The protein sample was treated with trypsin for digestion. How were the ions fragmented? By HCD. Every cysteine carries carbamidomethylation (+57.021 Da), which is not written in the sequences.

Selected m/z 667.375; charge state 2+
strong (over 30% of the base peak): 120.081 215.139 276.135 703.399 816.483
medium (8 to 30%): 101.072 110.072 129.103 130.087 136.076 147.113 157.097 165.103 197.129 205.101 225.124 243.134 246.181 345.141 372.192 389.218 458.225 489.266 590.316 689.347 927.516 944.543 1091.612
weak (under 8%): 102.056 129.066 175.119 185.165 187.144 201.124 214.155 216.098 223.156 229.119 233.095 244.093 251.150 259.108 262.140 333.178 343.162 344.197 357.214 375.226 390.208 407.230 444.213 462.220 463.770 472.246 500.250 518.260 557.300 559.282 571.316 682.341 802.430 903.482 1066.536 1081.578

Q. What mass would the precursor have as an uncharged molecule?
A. 1332.735 Da, where the mass equals 2 times (m/z − 1.00728).

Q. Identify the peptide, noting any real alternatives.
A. ELFQILTNEVK, probability 99%

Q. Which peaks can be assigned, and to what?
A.
y1: 147.11
y2: 246.18
y3: 375.23
y4: 489.27
y5: 590.32
y6: 703.40
y7: 816.48
y8: 944.54
y9: 1091.61
b2: 243.13
b4: 518.26
y1-H2O: 129.10
y1-NH3: 130.09
y3-H2O: 357.21
y8-NH3: 927.52
y8-H2O++: 463.77
b2-H2O: 225.12
b3-H2O: 372.19
b4-H2O: 500.25
a1: 102.06
a2: 215.14
internal-EV-CO: 201.12
internal-TN: 216.10
internal-EV: 229.12
internal-NE: 244.09
internal-FQ: 276.14
internal-NEV: 343.16
internal-TNE: 345.14
internal-LFQ: 389.22
internal-TNEV: 444.21
internal-LTNE: 458.23
imm Q: 101.07
imm F: 120.08

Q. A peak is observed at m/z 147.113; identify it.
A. You are looking at y1 at m/z 147.113, which corresponds to the last residue (K), charge 1+.